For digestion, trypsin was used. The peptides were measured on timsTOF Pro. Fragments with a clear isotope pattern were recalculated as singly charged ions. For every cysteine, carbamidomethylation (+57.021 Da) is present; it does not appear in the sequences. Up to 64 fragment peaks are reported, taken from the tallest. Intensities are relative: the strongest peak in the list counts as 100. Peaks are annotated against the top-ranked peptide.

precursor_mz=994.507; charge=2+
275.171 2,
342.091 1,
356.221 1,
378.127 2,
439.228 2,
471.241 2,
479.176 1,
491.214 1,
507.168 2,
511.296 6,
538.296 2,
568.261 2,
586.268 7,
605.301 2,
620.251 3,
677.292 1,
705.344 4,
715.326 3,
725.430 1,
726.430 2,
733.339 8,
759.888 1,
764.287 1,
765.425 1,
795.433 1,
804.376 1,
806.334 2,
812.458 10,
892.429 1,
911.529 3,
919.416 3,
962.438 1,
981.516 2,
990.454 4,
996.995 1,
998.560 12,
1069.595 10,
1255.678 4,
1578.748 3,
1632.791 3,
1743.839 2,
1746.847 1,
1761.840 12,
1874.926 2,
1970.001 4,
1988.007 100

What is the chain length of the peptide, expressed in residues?
17 residues in total.

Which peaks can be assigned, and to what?
ion	m/z
y2 +QK	275.171
y4 +HV	511.296
y6 +TL	725.430
y7 +S	812.458
y8 +V	911.529
y9 +S	998.560
y10 +A	1069.595
y11 +W	1255.678
y14 +DDF	1632.791
y15 +E	1761.840
y16 +L	1874.926
b3 +LLE	356.221
b4 +D	471.241
b5 +D	586.268
b6 +F	733.339
b7 +W	919.416
b8 +A	990.454
y7-NH3	795.433
y15-H2O	1743.839
b5-H2O	568.261
b6-H2O	715.326
a6	705.344
prec	1988.007
internal DDF	378.127
internal STLH	439.228
internal EDDF	507.168

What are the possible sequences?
{"LLEDDFWASVSTLHVQK": 0.99}

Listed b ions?
b3, b4, b5, b6, b7 and b8.